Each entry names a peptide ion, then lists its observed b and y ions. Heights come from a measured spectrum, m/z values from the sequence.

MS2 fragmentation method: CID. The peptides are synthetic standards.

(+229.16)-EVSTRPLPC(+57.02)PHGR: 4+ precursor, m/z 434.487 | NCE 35
175.119 <3> "y(1)"
185.103 <2> "y(3) 2+"
232.140 <10> "y(2)"
233.630 <9> "y(4) 2+"
311.829 <1> "y(8) 3+"
359.213 <6> "b(1)"
362.171 <10> "y(6) 2+"
363.863 <3> "y(9) 3+"
369.199 <15> "y(3)"
397.545 <3> "y(10) 3+"
401.735 <17> "b(5) 2+"
418.713 <8> "y(7) 2+"
450.261 <4> "b(6) 2+"
458.281 <4> "b(2)"
459.579 <3> "y(12) 3+"
466.252 <70> "y(4)"
467.240 <20> "y(8) 2+"
501.936 <3> "b(11) 3+"
506.803 <100> "b(7) 2+"
520.943 <2> "b(12) 3+"
545.313 <3> "b(3)"
555.329 <3> "b(8) 2+"
626.283 <4> "y(5)"
635.345 <39> "b(9) 2+"
639.330 <3> "y(11) 2+"
688.864 <3> "y(12) 2+"
723.336 <3> "y(6)"

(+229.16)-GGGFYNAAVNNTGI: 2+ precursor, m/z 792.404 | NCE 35
290.171 <3> "y(3)"
404.214 <3> "y(4)"
518.257 <29> "y(5)"
548.303 <4> "b(4)"
617.325 <16> "y(6)"
688.362 <15> "y(7)"
711.366 <13> "b(5)"
759.400 <12> "y(8)"
825.409 <12> "b(6)"
873.442 <9> "y(9)"
896.446 <24> "b(7)"
967.484 <38> "b(8)"
1036.506 <3> "y(10)"
1066.552 <100> "b(9)"
1180.595 <19> "b(10)"
1294.638 <7> "b(11)"

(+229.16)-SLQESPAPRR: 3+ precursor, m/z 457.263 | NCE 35
175.119 <5> "y(1)"
214.640 <2> "y(3) 2+"
250.159 <2> "y(4) 2+"
298.685 <9> "y(5) 2+"
317.202 <1> "b(1)"
342.201 <100> "y(6) 2+"
428.273 <6> "y(3)"
430.286 <8> "b(2)"
499.310 <2> "y(4)"
527.294 <3> "y(9) 2+"
558.345 <10> "b(3)"
596.363 <6> "y(5)"
598.335 <9> "b(9) 2+"
683.395 <1> "y(6)"
687.387 <36> "b(4)"
774.419 <5> "b(5)"